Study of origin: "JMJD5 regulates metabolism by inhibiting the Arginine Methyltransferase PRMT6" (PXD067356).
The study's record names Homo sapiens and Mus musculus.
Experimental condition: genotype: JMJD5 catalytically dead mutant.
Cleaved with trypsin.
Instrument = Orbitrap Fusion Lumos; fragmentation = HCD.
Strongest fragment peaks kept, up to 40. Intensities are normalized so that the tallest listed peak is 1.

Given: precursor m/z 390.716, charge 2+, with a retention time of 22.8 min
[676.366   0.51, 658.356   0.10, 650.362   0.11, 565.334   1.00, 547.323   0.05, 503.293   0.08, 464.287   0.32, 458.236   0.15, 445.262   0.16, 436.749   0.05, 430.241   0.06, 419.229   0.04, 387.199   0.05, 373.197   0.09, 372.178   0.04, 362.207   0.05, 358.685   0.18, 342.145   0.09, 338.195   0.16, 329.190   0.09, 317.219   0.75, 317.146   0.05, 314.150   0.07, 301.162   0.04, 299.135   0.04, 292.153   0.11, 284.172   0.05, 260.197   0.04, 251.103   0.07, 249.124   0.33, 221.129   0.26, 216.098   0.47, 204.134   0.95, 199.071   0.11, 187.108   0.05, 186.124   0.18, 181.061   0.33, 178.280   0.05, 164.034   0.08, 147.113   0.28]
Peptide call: SQTFLGK
Reliability: near certain
Other possibilities: -
Theoretical neutral mass: 779.4178 Da; Backbone bonds with an ion: 5 of 6; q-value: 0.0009; Precursor neutral mass: 779.417 Da
Peak identities:
147.113,y1+
186.124,y2-H2O+
187.108,y2-NH3+
199.071,b2-NH3+
204.134,y2+
216.098,b2+
221.129,internal-TF-CO
249.124,internal-TF
299.135,b3-H2O+
317.146,b3+
317.219,y3+
338.195,y6-H2O++
362.207,internal-TFL
419.229,internal-TFLG
464.287,y4+
547.323,y5-H2O+
565.334,y5+
676.366,y6-NH3+